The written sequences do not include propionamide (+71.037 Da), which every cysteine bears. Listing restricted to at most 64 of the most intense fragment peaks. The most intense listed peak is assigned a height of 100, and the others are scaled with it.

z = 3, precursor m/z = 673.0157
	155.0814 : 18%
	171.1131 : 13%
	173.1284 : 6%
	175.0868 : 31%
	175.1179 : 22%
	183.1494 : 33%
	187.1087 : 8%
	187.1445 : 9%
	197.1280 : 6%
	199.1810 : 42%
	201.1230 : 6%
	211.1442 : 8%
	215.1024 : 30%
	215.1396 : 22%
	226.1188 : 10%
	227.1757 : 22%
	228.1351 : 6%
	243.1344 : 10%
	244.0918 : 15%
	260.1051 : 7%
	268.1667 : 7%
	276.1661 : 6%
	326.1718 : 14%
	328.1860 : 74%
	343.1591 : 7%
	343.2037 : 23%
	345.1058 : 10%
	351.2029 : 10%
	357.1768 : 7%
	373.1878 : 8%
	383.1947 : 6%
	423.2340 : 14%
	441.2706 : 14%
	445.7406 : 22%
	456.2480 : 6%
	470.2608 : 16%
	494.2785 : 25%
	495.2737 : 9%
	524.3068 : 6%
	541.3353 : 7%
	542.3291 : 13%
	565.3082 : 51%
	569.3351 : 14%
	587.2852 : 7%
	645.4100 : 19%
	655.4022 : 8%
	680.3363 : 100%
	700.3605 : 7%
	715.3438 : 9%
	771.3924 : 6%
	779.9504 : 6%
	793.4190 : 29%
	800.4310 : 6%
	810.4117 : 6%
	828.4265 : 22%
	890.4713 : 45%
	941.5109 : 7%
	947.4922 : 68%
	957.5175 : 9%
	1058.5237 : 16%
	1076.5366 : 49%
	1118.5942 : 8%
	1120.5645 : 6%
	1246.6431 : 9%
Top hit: LIQDVW[Oxidation]GIEGPIDAAFTR 0.90
Calculated monoisotopic mass: 2016.0316 Da | Precursor error: -3.2 ppm | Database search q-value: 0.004 | Source protein: Vitronectin (Vtn, P29788) | Residues: 194-211
Fragment assignments:
	155.0814 : 18% "int(GP)"
	171.1131 : 13% "int(GI)"
	173.1284 : 6% "?"
	175.0868 : 31% "?"
	175.1179 : 22% "y1"
	183.1494 : 33% "int(PI-CO)"
	187.1087 : 8% "int(DV-CO)"
	187.1445 : 9% "?"
	197.1280 : 6% "?"
	199.1810 : 42% "a2"
	201.1230 : 6% "?"
	211.1442 : 8% "int(PI)"
	215.1024 : 30% "int(DV)"
	215.1396 : 22% "int(IE-CO)"
	226.1188 : 10% "?"
	227.1757 : 22% "b2"
	228.1351 : 6% "?"
	243.1344 : 10% "int(IE)"
	244.0918 : 15% "int(QD)"
	260.1051 : 7% "int(W[Oxidation]G)"
	268.1667 : 7% "int(GPI)"
	276.1661 : 6% "y2"
	326.1718 : 14% "int(PID)"
	328.1860 : 74% "?"
	343.1591 : 7% "int(QDV)"
	343.2037 : 23% "?"
	345.1058 : 10% "?"
	351.2029 : 10% "?"
	357.1768 : 7% "int(IQD)"
	373.1878 : 8% "int(W[Oxidation]GI)"
	383.1947 : 6% "int(GPID)"
	423.2340 : 14% "y3"
	441.2706 : 14% "?"
	445.7406 : 22% "y8++"
	456.2480 : 6% "int(IQDV)"
	470.2608 : 16% "b4"
	494.2785 : 25% "y4"
	495.2737 : 9% "?"
	524.3068 : 6% "?"
	541.3353 : 7% "a5"
	542.3291 : 13% "?"
	565.3082 : 51% "y5"
	569.3351 : 14% "b5"
	587.2852 : 7% "?"
	645.4100 : 19% "?"
	655.4022 : 8% "?"
	680.3363 : 100% "y6"
	700.3605 : 7% "?"
	715.3438 : 9% "?"
	771.3924 : 6% "?"
	779.9504 : 6% "?"
	793.4190 : 29% "y7"
	800.4310 : 6% "a7"
	810.4117 : 6% "b7-H2O"
	828.4265 : 22% "b7"
	890.4713 : 45% "y8"
	941.5109 : 7% "b8"
	947.4922 : 68% "y9"
	957.5175 : 9% "?"
	1058.5237 : 16% "y10-H2O"
	1076.5366 : 49% "y10"
	1118.5942 : 8% "?"
	1120.5645 : 6% "?"
	1246.6431 : 9% "y12"

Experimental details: Sample source (organism): Mus musculus. Experimental condition: strain: C2C12A2 myoblast subclone; material: small extracellular vesicles (exosomes) from culture supernatant; extract: ultracentrifugation exosome pellet, SDS-PAGE in-gel trypsin digest. Digestion protease: trypsin. Note that the data were acquired on Orbitrap Exploris 240 with HCD fragmentation.